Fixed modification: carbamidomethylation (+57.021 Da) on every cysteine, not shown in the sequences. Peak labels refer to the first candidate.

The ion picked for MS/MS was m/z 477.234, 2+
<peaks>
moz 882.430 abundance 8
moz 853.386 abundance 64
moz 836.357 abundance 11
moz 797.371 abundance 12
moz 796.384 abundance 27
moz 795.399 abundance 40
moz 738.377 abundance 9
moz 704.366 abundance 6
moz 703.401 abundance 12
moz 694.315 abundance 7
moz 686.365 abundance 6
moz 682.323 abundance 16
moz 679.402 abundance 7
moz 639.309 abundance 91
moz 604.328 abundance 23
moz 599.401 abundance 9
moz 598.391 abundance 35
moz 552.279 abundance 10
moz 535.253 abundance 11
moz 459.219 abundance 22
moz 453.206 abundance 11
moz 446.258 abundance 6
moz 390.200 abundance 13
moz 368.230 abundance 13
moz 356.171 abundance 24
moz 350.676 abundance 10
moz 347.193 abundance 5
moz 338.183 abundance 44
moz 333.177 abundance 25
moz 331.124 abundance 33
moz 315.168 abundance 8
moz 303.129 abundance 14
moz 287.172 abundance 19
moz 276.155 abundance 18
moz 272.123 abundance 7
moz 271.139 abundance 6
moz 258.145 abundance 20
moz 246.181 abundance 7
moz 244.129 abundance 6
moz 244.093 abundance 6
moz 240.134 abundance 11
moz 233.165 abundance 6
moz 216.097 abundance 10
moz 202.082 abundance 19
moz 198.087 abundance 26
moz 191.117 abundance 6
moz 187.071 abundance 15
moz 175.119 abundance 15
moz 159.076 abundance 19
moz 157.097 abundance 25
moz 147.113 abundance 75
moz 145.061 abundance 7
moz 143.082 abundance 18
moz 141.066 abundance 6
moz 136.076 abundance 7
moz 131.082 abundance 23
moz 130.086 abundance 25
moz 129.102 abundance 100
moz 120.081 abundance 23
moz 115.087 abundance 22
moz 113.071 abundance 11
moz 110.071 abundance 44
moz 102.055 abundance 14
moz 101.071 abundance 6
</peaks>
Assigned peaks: a2 131.082; Imm-Y 136.076; b2-H2O 141.066; b2 159.076; y1 175.119; b3-H2O 198.087; b3 216.097; int. SGV 244.129; a4 287.172; b4 315.168; y2 338.183; y3 453.206; y4-NH3 535.253; y4 552.279; y5 639.309; y6 738.377; y7 795.399; y8 882.430
Peptide call: ASGVSVDYR
Est. probability: 90%
Elemental formula: C40H64N12O15 | Matched intensity: 29% | Backbone bonds with an ion: 8 of 8 | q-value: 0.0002 | Observed mass: 952.453 Da

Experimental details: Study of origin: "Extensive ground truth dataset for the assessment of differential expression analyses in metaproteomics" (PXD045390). Proteolysis: trypsin. Acquired on Orbitrap Exploris 480 with HCD.